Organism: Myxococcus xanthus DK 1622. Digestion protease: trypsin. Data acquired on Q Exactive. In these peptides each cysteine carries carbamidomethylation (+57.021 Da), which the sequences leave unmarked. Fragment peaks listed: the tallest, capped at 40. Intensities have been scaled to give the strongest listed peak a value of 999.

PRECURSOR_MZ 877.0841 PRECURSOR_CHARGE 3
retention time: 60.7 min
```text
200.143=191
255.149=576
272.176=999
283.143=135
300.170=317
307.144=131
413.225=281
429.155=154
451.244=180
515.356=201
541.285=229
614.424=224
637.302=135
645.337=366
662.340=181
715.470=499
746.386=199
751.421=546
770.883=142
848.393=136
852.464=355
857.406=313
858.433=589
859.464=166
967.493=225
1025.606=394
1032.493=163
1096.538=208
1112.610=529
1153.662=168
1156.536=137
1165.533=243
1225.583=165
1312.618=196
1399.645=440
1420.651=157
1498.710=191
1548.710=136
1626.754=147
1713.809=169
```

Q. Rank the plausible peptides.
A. WLTGEESISGAVSSEEDTPIQHTR
ID confidence: 0.99
Alternative assignments: none found

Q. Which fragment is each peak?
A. 272.176 -> a2, 300.170 -> b2, 413.225 -> y3, 541.285 -> y4, 751.421 -> y6, 848.393 -> y16-H2O^2+, 852.464 -> y7, 857.406 -> y16^2+, 967.493 -> y8, 1096.538 -> y9, 1156.536 -> y22-H2O^2+, 1165.533 -> y22^2+, 1225.583 -> y10, 1312.618 -> y11, 1399.645 -> y12, 1498.710 -> y13, 1626.754 -> y15, 1713.809 -> y16

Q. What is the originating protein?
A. Membrane protein (MXAN_1549, Q1DC22), residues 556 to 579.

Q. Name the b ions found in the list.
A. b2.

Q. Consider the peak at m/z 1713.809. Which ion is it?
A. m/z 1713.809 is identified as y16, representing the last 16 residues (SGAVSSEEDTPIQHTR), charge 1+.